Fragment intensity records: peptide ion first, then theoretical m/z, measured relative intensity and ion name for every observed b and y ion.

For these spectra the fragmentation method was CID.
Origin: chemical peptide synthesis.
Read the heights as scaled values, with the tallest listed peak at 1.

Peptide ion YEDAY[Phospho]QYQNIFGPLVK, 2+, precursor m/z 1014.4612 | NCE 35
293.113 0.01 = b2
359.265 0.01 = y3
408.140 0.08 = b3
456.318 0.23 = y4
479.177 0.06 = b4
513.340 0.75 = y5
589.832 0.03 = y10²⁺
660.408 1.00 = y6
722.207 0.22 = b5
773.492 0.26 = y7
775.376 0.03 = y12²⁺
810.895 0.03 = y13²⁺
850.266 0.24 = b6
868.408 0.10 = y14²⁺
887.535 0.60 = y8
932.930 0.06 = y15²⁺
1141.387 0.21 = b8
1178.657 0.58 = y10
1255.430 0.14 = b9
1306.715 0.45 = y11
1368.514 0.53 = b10
1515.583 0.42 = b11
1549.745 0.23 = y12
1572.604 0.17 = b12
1620.782 0.07 = y13
1735.809 0.02 = y14
1782.741 0.03 = b14
1864.852 0.04 = y15
1881.809 0.07 = b15

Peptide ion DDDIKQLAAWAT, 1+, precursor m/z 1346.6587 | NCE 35
459.172 0.11 = b4
587.267 0.17 = b5
715.326 0.39 = b6
760.399 0.11 = y7
828.410 0.44 = b7
888.494 0.17 = y8
899.447 0.61 = b8
970.484 0.89 = b9
1001.578 0.33 = y9
1116.605 0.11 = y10
1156.563 1.00 = b10
1227.600 0.61 = b11
1231.632 0.06 = y11

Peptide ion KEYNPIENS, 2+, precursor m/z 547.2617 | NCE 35
220.093 0.17 = y2
349.135 0.56 = y3
373.198 0.17 = b6²⁺
421.208 0.42 = b3
437.719 0.25 = b7²⁺
494.740 0.81 = b8²⁺
535.251 0.42 = b4
559.272 0.92 = y5
673.315 0.36 = y6
745.388 0.64 = b6
874.430 1.00 = b7
988.473 0.17 = b8

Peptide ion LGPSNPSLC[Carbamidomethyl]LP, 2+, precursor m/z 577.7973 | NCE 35
171.113 0.07 = b2
268.166 0.13 = b3
355.198 0.42 = b4
389.185 0.02 = y3
469.241 0.47 = b5
502.269 0.13 = y4
566.293 0.13 = b6
653.325 0.04 = b7
686.354 0.09 = y6
766.409 0.04 = b8
800.397 0.13 = y7
887.429 0.07 = y8
984.482 1.00 = y9

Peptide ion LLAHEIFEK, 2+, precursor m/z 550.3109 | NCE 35
227.175 0.14 = b2
276.155 0.02 = y2
298.213 0.03 = b3
401.708 0.28 = y6²⁺
423.224 0.11 = y3
435.271 0.06 = b4
437.227 1.00 = y7²⁺
493.769 0.39 = y8²⁺
536.308 0.10 = y4
564.314 0.07 = b5
665.350 0.28 = y5
677.398 0.11 = b6
802.409 0.36 = y6
824.466 0.09 = b7
873.446 0.76 = y7
953.509 0.19 = b8
986.531 0.04 = y8

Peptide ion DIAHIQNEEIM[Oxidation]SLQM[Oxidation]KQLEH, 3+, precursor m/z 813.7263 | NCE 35
398.203 0.06 = y3
437.214 0.21 = b4
465.229 0.03 = y7²⁺
526.262 0.06 = y4
550.298 0.18 = b5
565.287 0.09 = y9²⁺
582.288 0.06 = b10²⁺
638.805 0.06 = y10²⁺
654.357 0.09 = y5
655.806 0.06 = b11²⁺
678.357 0.12 = b6
695.347 0.12 = y11²⁺
699.322 0.09 = b12²⁺
755.864 0.06 = b13²⁺
759.868 0.15 = y12²⁺
792.400 1.00 = b7
801.392 0.12 = y6
824.389 0.06 = y13²⁺
881.411 0.12 = y14²⁺
893.411 0.06 = b15²⁺
921.442 0.09 = b8
929.451 0.09 = y7
945.440 0.26 = y15²⁺
957.458 0.06 = b16²⁺
1001.982 0.47 = y16²⁺
1021.488 0.12 = b17²⁺
1042.535 0.06 = y8
1050.485 0.18 = b9
1070.512 0.15 = y17²⁺
1078.030 0.18 = b18²⁺
1106.030 0.12 = y18²⁺
1129.567 0.12 = y9
1142.551 0.50 = b19²⁺
1163.569 0.15 = b10
1310.604 0.06 = b11

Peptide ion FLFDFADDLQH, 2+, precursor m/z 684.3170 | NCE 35
261.160 0.29 = b2
397.219 0.07 = y3
408.228 0.08 = b3
480.707 0.06 = y8²⁺
512.246 0.20 = y4
523.255 0.25 = b4
554.241 0.38 = y9²⁺
610.783 0.21 = y10²⁺
627.273 0.82 = y5
670.324 0.31 = b5
698.310 0.60 = y6
741.361 0.15 = b6
845.379 0.28 = y7
856.388 0.11 = b7
960.406 0.46 = y8
971.415 0.06 = b8
1084.499 0.05 = b9
1107.474 1.00 = y9
1212.557 0.04 = b10
1220.558 0.02 = y10

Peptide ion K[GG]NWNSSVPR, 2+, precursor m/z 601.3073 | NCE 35
175.119 0.09 = y1
272.172 1.00 = y2
273.156 0.07 = y5²⁺
329.159 0.01 = b4²⁺
330.177 0.02 = y6²⁺
357.188 0.15 = b2
371.240 0.22 = y3
372.675 0.05 = b5²⁺
423.217 0.04 = y7²⁺
458.272 0.23 = y4
480.238 0.07 = y8²⁺
514.251 0.09 = b8²⁺
543.267 0.45 = b3
545.304 0.49 = y5
657.310 0.16 = b4
659.347 0.43 = y6
744.342 0.08 = b5
831.374 0.07 = b6
845.426 0.71 = y7
930.443 0.69 = b7
959.469 0.31 = y8
1027.496 0.04 = b8

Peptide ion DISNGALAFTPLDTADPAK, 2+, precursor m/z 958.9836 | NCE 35
315.203 0.04 = y3
316.150 0.01 = b3
430.230 0.03 = y4
487.215 0.02 = b5
501.267 0.01 = y5
558.252 0.07 = b6
602.314 0.06 = y6
671.336 0.17 = b7
715.880 0.02 = y14²⁺
717.341 0.05 = y7
742.373 0.30 = b8
744.391 0.02 = y15²⁺
801.412 0.08 = y16²⁺
830.425 0.03 = y8
844.928 0.30 = y17²⁺
889.441 0.41 = b9
927.478 0.81 = y9
990.489 0.26 = b10
1028.526 1.00 = y10
1175.594 0.83 = y11
1200.626 0.03 = b12
1246.631 0.72 = y12
1315.653 0.03 = b13
1359.715 0.32 = y13
1416.701 0.01 = b14
1430.753 0.04 = y14
1487.774 0.07 = y15
1602.765 0.11 = b16
1770.854 0.05 = b18